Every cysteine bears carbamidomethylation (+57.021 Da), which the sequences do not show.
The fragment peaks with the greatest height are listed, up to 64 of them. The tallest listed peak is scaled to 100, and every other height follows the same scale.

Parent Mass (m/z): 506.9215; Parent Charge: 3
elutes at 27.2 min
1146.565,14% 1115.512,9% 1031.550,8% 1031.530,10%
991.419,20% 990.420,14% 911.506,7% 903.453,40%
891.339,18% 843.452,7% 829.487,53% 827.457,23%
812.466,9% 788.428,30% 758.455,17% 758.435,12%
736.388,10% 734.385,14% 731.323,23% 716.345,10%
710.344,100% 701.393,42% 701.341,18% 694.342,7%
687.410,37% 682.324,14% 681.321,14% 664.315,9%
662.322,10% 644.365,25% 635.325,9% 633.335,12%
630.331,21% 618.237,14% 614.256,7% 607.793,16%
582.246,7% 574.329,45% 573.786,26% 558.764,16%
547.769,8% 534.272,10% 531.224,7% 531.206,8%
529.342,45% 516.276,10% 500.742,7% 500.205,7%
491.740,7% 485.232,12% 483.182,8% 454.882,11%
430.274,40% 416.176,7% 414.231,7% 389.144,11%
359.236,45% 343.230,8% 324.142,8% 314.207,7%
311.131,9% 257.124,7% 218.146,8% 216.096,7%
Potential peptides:
- VCIDKDSGDVAALR (prob. 99%)
Backbone bonds with an ion: 11 of 13; Protein: Signal transducer and activator of transcription 3 (STAT3, P40763); Protein positions: 366-379; Species: Homo sapiens; Precursor neutral mass: 1517.743 Da
What each peak is: 359.236 y3 | 430.274 y4 | 529.342 y5 | 644.365 y6 | 701.393 y7 | 788.428 y8 | 903.453 y9 | 1031.550 y10 | 516.276 y10(2+) | 1146.565 y11 | 573.786 y11(2+) | 630.331 y12(2+) | 710.344 y13(2+) | 990.420 b9 | 701.341 y13-18(2+) | 664.315 b13-17(2+) | 389.144 internal-CID
Probable second peptide in the scan: NAAALSQALR (2+), giving 257.124 b3 | 574.329 y5 | 687.410 y6 | 829.487 y8

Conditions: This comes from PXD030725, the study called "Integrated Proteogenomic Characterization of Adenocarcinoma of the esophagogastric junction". Sample origin: Homo sapiens. Sample details: material: esophagogastric junction tissue. Proteins were cut into peptides with trypsin. The mass spectrometer was autoflex.